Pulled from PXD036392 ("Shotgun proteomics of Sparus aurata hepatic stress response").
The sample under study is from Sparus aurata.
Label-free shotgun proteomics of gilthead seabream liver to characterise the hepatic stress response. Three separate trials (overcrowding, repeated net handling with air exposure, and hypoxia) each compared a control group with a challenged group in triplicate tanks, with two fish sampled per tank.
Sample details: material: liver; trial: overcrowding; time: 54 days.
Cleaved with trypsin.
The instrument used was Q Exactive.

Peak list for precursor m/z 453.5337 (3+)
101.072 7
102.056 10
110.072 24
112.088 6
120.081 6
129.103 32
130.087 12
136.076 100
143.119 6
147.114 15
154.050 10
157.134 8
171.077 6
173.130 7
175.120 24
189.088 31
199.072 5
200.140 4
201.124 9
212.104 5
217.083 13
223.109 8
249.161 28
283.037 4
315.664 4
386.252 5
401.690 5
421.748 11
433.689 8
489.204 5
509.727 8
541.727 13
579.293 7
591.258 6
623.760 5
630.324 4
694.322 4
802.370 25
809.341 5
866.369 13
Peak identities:
175.120: y1 +R
579.293: y4 +EM(+15.99)K
694.322: y5 +D
809.341: y6 +D
866.369: y7 +G
433.689: y7++
541.727: y9++ +SE
386.252: y3-CH4SO
630.324: y5-CH4SO
802.370: y7-CH4SO
401.690: y7-CH4SO++
489.204: y8-H2O++
509.727: y9-CH4SO++
249.161: a2
189.088: int. SE-CO
199.072: int. SE-H2O
217.083: int. SE
102.056: imm E
112.088: imm R-NH3
136.076: imm Y
Top hit: IYSEGDDEM(+15.99)KR, confident
Mods: oxidation on M9
Calculated monoisotopic mass: 1357.5820 Da
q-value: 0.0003
Source protein: Calcyclin-binding protein (CACYBP, A0A671WWG4)
Position in protein: 205-215
Organism: Sparus aurata
Precursor neutral mass: 1357.579 Da